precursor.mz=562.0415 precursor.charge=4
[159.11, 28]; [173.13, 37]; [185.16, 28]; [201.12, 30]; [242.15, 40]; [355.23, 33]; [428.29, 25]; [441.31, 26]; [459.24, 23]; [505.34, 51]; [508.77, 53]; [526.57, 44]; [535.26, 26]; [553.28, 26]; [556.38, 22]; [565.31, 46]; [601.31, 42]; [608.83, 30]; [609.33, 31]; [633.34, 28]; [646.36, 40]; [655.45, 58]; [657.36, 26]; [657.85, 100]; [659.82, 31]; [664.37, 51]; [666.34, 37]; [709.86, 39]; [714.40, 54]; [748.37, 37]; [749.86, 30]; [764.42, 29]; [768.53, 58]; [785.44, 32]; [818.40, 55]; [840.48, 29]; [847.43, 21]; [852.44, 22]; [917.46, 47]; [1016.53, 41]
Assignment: VLHGGTVYSDSIVVNEDVK[Carboxymethyl]R
Conf.: 0.35
Alternative assignments: anything else (prob. 0.65)
What each peak is: 818.40: y6, 508.77: y8^2+, 664.37: b7, 917.46: y7, 565.31: b6, 1016.53: y8, 646.36: b7-18, 709.86: y12^2+, 666.34: y11^2+, 609.33: y10^2+ 13C, 608.83: y10^2+, 185.16: a2, 459.24: y7^2+

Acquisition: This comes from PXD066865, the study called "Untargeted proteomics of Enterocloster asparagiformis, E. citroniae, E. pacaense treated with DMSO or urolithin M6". Conditions of this sample: material: cell lysate; treatment: vehicle (DMSO); time: 4 h. The peptides result from digestion with trypsin. Measured on Orbitrap Fusion.